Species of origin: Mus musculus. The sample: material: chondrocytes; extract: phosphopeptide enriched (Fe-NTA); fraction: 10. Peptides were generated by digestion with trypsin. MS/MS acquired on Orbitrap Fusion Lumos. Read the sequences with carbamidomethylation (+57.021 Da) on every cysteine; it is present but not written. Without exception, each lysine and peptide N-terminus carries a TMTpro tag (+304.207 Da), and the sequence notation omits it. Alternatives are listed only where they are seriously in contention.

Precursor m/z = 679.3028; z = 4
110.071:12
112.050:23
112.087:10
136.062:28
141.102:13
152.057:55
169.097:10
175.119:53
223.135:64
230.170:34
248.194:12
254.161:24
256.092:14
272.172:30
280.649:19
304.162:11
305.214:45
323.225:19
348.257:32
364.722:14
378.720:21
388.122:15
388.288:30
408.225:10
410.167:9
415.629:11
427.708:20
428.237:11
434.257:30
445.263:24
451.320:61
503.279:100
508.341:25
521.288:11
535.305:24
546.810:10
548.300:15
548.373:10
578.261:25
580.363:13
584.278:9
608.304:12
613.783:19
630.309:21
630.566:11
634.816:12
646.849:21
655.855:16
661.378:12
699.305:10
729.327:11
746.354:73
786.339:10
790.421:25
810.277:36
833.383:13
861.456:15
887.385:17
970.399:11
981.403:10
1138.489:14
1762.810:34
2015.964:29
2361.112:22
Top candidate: ES(ph)PRPPAAAEAPAGS(ph)DGEDGGRR
Estimated confidence: confident, 99%
Chemical formula: C98[13C]7H171N33[15N]2O45P2
Monoisotopic mass: 2713.1819 Da
Mass error: +0.1 ppm
Explained intensity: 44%
Bonds covered: 6 of 22
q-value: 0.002
Observed mass: 2713.182 Da
Order taken from the database: S2-R4, P5-D16, G17-E18, G20-R22
Labelled peaks: R-NH3 immonium (112.087), y1 (175.119), y4(2+) (223.135), y5(2+) (280.649), intact tag (305.214), b4-H3PO4(2+) (378.720), int(PPAAA) (408.225), b4(2+) (427.708), y4-NH3 (428.237), b1 (434.257), y4 (445.263), b2-H3PO4 (503.279), b8-H3PO4(2+) (546.810), y12-H3PO4(2+) (578.261), y13-H3PO4(2+) (613.783), b10-H3PO4(2+) (646.849), y7-NH3 (729.327), y7 (746.354), y18-H3PO4(2+) (833.383), y19-H3PO4 (1762.810), y21-H3PO4 (2015.964)